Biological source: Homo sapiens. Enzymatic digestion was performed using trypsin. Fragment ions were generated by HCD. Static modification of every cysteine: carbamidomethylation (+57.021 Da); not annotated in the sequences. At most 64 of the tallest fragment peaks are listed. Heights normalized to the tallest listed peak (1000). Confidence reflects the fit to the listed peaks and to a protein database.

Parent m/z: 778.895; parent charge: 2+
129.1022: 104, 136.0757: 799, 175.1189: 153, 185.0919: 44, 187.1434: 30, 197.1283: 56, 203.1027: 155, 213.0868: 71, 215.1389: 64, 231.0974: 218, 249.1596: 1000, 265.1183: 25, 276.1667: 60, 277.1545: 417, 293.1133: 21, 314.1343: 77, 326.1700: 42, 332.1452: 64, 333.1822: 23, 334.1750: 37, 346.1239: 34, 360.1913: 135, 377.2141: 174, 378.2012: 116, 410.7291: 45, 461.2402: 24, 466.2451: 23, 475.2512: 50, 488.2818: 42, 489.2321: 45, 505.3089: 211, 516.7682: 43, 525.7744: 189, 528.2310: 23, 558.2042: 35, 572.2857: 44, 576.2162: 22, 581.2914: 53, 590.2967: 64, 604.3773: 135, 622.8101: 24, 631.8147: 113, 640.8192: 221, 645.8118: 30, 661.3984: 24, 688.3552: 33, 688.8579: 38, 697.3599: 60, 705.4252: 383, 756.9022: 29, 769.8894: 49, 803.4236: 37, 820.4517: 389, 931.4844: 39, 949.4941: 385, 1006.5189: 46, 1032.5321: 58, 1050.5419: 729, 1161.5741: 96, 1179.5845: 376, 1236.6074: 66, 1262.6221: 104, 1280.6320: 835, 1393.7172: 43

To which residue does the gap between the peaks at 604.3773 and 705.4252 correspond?
The step is 101.0479; threonine (T) has residue mass 101.0477 and matches it.

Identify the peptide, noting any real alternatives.
  YLTETEDTVKTTR: near certain, 99%

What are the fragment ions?
136.08 immonium Y, 175.12 y1, 185.09 int. TT-18, 187.14 int. LT-28, 197.13 int. LT-18, 203.10 int. TT, 213.09 int. TE-18, 215.14 int. LT, 231.10 int. TE, 249.16 a2, 276.17 y2, 277.15 b2, 314.13 int. TET-18, 332.15 int. TET, 346.12 int. TED, 360.19 b3-18, 377.21 y3, 378.20 b3, 410.73 y7(2+), 466.25 y8-18(2+), 475.25 y8(2+), 488.28 y4-17, 489.23 b4-18, 505.31 y4, 516.77 y9-18(2+), 525.77 y9(2+), 581.29 y10-18(2+), 590.30 y10(2+), 604.38 y5, 631.81 y11-18(2+), 640.82 y11(2+), 688.36 y12-18(2+), 688.86 y12-18(2+) iso1, 697.36 y12(2+), 705.43 y6, 769.89 p-18(2+), 803.42 y7-17, 820.45 y7, 931.48 y8-18, 949.49 y8, 1032.53 y9-18, 1050.54 y9, 1161.57 y10-18, 1179.58 y10, 1262.62 y11-18, 1280.63 y11, 1393.72 y12